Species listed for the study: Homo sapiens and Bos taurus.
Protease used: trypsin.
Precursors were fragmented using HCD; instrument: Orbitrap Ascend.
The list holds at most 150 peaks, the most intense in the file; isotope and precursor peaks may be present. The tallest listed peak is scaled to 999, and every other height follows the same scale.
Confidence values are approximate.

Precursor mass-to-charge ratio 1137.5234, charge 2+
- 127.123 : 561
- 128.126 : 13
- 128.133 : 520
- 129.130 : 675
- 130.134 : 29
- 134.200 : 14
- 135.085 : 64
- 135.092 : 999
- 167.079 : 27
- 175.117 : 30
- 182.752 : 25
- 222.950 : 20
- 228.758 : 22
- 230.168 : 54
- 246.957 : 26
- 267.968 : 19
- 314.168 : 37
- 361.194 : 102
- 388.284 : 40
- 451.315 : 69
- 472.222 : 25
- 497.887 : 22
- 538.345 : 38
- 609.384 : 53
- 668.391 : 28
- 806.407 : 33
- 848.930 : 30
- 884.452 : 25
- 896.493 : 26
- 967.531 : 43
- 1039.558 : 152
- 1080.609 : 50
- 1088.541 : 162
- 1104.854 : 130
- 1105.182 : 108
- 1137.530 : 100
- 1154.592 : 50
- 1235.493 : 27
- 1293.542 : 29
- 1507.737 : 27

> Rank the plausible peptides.
[Acetyl]-SAIQNLHS[Phospho]FDPFADASK[TMTpro]
Estimated probability: 99%
Close rivals: none found

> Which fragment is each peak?
m/z 127.123: tag reporter
m/z 128.126: tag reporter
m/z 128.133: tag reporter
m/z 129.130: tag reporter
m/z 130.134: tag reporter
m/z 314.168: b3
m/z 451.315: y1
m/z 538.345: y2
m/z 609.384: y3
m/z 806.407: b7
m/z 1039.558: y7
m/z 1088.541: precursor-H3PO4(2+)
m/z 1137.530: precursor(2+)
m/z 1154.592: y8
m/z 1235.493: b10
m/z 1507.737: y11-H3PO4

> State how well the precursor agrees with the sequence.
The theoretical value, m/z 1137.5418, yields a relative error of -16.2 ppm.

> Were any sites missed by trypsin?
No site was missed.

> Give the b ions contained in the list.
b3, b7 and b10.

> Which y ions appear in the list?
y1, y2, y3, y7 and y8.